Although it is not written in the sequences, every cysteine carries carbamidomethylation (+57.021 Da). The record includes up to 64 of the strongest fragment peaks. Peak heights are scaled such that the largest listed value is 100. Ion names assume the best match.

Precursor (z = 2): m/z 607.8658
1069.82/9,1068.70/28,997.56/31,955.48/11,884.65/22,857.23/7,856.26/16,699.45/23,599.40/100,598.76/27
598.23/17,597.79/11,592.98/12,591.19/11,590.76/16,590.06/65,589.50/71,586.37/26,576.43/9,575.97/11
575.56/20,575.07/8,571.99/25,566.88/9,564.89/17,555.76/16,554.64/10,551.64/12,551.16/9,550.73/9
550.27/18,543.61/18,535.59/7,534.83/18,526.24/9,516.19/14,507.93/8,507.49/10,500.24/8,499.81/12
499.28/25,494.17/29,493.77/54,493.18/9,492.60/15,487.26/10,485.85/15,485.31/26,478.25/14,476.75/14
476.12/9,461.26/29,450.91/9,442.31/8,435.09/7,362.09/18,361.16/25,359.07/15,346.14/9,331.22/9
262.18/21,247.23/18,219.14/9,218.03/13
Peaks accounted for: 884.65 y(8) | 487.26 b(4) | 699.45 b(6) | 997.56 b(9) | 1068.70 b(10) | 442.31 y(4)-NH3 | 331.22 b(3) or y(3) | 1069.82 b(10) iso1
ID: SKDRLVGQIAK - confident
Formula: C52H95N17O16
Theoretical neutral mass: 1213.7143 Da
Precursor mass error: +2.3 ppm
Bonds covered: 5 of 10
Stretches of unproven order: S1-D3, L5-V6, G7-I9

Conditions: The sample was obtained from Arabidopsis thaliana. Recorded for this sample: strain: Col-0; material: seedlings; time: 12 days growth; extract: Strep-Tactin affinity purification of TST-AGO1 complexes. Protease for the digest: trypsin. Mass spectrometer: Orbitrap Fusion. Fragmentation method: CID. Fragment m/z values are accurate only to about 0.5.